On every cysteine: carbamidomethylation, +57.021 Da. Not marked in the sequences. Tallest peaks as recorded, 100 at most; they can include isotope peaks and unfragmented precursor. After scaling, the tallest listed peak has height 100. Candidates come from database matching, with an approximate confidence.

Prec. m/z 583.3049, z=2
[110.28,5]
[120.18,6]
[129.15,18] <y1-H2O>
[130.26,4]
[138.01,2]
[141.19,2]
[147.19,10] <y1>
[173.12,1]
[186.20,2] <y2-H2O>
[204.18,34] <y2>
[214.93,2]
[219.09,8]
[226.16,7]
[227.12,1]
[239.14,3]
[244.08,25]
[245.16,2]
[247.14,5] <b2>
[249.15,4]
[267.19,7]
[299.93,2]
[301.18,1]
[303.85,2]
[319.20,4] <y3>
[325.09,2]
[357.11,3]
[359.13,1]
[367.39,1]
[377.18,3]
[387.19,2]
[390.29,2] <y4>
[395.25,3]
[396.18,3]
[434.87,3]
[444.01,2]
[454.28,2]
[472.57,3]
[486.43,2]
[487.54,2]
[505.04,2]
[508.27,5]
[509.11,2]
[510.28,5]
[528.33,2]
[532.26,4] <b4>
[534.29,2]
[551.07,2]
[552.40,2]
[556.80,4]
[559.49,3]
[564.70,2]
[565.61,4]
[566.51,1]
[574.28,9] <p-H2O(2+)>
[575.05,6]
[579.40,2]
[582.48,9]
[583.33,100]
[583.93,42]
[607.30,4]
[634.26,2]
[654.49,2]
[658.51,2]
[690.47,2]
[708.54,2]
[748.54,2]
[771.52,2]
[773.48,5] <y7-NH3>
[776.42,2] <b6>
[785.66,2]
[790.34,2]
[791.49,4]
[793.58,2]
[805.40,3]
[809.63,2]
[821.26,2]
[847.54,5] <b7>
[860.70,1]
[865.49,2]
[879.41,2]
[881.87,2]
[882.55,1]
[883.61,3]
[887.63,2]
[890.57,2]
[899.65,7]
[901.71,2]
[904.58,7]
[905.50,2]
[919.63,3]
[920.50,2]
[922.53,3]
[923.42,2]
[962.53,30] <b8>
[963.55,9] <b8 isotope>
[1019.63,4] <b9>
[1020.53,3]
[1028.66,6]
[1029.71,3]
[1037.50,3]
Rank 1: FVERPFADGK
Match confidence: very strong, 99%
Calculated monoisotopic mass: 1164.5928 Da
Precursor mass error: +2.1 ppm
Share of listed intensity explained: 26%
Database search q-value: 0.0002
Observed mass: 1164.595 Da
Residues the ladder does not order: F1-V2, E3-R4, P5-F6

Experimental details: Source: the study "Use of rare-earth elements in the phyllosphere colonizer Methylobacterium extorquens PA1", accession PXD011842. Source organism: Methylorubrum extorquens PA1. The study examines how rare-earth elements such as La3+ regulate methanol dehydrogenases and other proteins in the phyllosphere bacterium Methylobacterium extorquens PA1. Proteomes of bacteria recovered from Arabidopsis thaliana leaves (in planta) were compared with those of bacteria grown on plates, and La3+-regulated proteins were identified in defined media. The sample: strain: PA1; material: bacterial cells; setting: in planta (Arabidopsis thaliana phyllosphere). Peptides were produced with trypsin as the protease. These are HCD spectra acquired on Orbitrap Fusion. Fragments were measured at unit resolution, so match them within 0.5 m/z.